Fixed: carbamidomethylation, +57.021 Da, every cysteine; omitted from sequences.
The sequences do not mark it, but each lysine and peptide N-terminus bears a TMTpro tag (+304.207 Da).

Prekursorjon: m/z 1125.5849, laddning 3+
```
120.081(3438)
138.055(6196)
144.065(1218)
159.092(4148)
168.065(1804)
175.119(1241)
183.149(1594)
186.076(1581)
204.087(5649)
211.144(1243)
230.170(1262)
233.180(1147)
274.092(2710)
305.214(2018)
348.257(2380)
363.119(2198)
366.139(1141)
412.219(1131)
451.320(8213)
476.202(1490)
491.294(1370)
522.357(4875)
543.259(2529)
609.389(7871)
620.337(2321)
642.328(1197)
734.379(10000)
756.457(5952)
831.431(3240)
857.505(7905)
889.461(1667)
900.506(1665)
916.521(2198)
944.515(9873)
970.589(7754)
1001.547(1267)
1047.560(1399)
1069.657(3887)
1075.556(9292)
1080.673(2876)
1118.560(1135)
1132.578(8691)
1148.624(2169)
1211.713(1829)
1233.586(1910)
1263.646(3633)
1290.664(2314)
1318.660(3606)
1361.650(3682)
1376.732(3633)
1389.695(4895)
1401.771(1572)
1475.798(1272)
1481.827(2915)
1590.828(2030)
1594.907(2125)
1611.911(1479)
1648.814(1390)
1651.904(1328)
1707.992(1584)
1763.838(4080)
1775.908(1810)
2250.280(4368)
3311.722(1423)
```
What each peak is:
* 120.08 = imm(F)
* 159.09 = imm(W)
* 183.15 = internal-PL-CO
* 211.14 = internal-PL
* 305.21 = whole tag
* 412.22 = internal-PLSN
* 451.32 = y1
* 491.29 = b1
* 522.36 = y2
* 543.26 = internal-PLSNM
* 609.39 = y3
* 620.34 = b2
* 642.33 = internal-PLSNMV
* 734.38 = b3
* 756.46 = y4
* 831.43 = b4
* 857.51 = y5
* 916.52 = a5
* 944.52 = b5
* 970.59 = y6
* 1047.56 = a6
* 1069.66 = y7
* 1075.56 = b6
* 1132.58 = b7
* 1263.65 = y21-H2O++
* 1290.66 = a8
* 1318.66 = b8
* 1389.70 = b9
* 1401.77 = y10
* 1611.91 = y12
* 1648.81 = b12
* 1763.84 = b13
Assignment: WENPLMGWASTADPLSNMVLTFSAK
Estimated confidence: 99%
PTMs: only the fixed ones
Error: -0.2 ppm
Explained intensity: 66%
Backbone bonds with an ion: 19 of 24
Neutral mass: 3373.733 Da
Order taken from the database: S10-A12, P14-L15, S16-M18

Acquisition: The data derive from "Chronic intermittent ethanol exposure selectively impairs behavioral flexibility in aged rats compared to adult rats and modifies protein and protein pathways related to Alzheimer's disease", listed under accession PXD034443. Organism(s): Rattus norvegicus. Sample details: material: hippocampus; time: aged (70 weeks old at start); tmt mix: ethanol gavage and water gavage rats; fraction: 22. Digestion of the proteins employed trypsin. The data come from Q Exactive HF.